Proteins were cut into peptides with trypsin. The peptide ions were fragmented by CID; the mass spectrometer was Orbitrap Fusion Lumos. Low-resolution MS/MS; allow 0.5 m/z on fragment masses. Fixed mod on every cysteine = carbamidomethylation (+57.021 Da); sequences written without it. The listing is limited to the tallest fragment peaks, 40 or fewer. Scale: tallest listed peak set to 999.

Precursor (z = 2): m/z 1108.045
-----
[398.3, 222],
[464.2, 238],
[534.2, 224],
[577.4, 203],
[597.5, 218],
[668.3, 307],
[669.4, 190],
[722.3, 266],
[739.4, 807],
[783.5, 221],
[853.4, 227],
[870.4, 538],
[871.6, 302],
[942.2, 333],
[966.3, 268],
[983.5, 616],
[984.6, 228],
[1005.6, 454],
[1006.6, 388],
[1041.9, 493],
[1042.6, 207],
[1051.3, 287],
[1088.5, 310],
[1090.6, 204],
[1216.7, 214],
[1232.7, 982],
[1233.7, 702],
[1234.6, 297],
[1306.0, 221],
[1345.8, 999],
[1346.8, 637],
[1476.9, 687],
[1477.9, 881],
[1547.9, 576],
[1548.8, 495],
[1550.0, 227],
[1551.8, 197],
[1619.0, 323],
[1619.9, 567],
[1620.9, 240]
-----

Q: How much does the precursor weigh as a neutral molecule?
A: Mass (neutral) 2214.075 Da, computed as (m/z − 1.00728) × 2.

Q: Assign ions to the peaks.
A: y12 at 1345.8, y11 at 1232.7, b8 at 739.4, y11+i at 1233.7, y13 at 1476.9, y12+i at 1346.8, b10 at 983.5, y14 at 1547.9, b9 at 870.4, y14+i at 1548.8, y9 at 1005.6, y15 at 1619.0, b7 at 668.3, b9+i at 871.6, y20^2 at 1051.3, b8-NH3 at 722.3, y4 at 464.2, b10+i at 984.6, b9-NH3 at 853.4, b4 at 398.3, b6 at 597.5, y5 at 577.4

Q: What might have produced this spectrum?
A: NPDAAQAAMLNIVEEALDAMK
Match confidence: confident

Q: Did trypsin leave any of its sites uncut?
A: Missed sites: 0.

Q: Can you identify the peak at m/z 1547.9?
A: The peak at m/z 1547.9 is assigned to y14, which represents the last 14 residues (AMLNIVEEALDAMK), charge 1+.

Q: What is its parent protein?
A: GntR family transcriptional regulator (H641_07317, U1F9X6), residues 214 to 234.

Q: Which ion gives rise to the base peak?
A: The peak at m/z 1345.8 is the ion y12, which here means the last 12 residues (LNIVEEALDAMK), charge 1+.